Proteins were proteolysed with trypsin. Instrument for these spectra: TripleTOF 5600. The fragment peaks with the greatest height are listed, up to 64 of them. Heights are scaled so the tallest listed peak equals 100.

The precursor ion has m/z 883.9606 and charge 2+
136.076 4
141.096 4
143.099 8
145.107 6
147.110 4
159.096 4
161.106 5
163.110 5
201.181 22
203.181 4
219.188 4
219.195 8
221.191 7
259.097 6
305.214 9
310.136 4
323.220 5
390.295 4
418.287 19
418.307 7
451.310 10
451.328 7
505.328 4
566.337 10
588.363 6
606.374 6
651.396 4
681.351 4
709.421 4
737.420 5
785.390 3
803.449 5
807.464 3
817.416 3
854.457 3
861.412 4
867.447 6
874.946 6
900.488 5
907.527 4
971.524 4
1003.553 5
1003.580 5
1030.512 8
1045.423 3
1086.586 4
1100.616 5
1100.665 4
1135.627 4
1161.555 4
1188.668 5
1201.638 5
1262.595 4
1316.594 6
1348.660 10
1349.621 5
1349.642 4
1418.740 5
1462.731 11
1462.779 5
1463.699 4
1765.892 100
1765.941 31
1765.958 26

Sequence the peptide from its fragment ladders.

Precursor m/z = 883.9606, charge = 2+, neutral mass = 1765.907 Da.

From the C-terminus, the y series, with water plus one proton (19.018) as its origin:
y1 451.310: +432.292 = K(+304.21)
y2 566.337: +115.027 = D
y4 867.447: +301.110 = perhaps D + W (order unknown)
y5 1030.512: +163.065 = Y
y6 1161.555: +131.043 = M
y7 1262.595: +101.040 = T
y8 1349.642: +87.047 = S
Spacing between the final y ion and MH+: 417.27 = L/I with the terminal +304.21

b series | from N-terminus | start H+ (1.007):
b2 505.328: +504.321 = perhaps L/I + S, or T + V, after taking off the terminal +304.21 (order unknown)
b3 606.374: +101.046 = T
b4 737.420: +131.046 = M
b5 900.488: +163.068 = Y

That gives [iTRAQ8plex]-LSTMY<301.110>DK[iTRAQ8plex]; these steps do not settle the rest. L stands for leucine or isoleucine, which have the same mass.

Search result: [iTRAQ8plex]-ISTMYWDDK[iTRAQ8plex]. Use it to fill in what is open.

WD weighs 301.106, for the gap of 301.110.
The whole peptide comes to 1765.917 Da, against 1765.907 measured.

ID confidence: 99%
Peaks accounted for: 136.076 is Imm-Y; 305.214 is intact tag; 390.295 is a1; 451.310 is y1; 505.328 is b2; 566.337 is y2; 588.363 is b3-18; 606.374 is b3; 709.421 is a4; 737.420 is b4; 867.447 is y4; 874.946 is precursor-18^2+; 900.488 is b5; 1030.512 is y5; 1161.555 is y6; 1262.595 is y7; 1316.594 is b8; 1349.642 is y8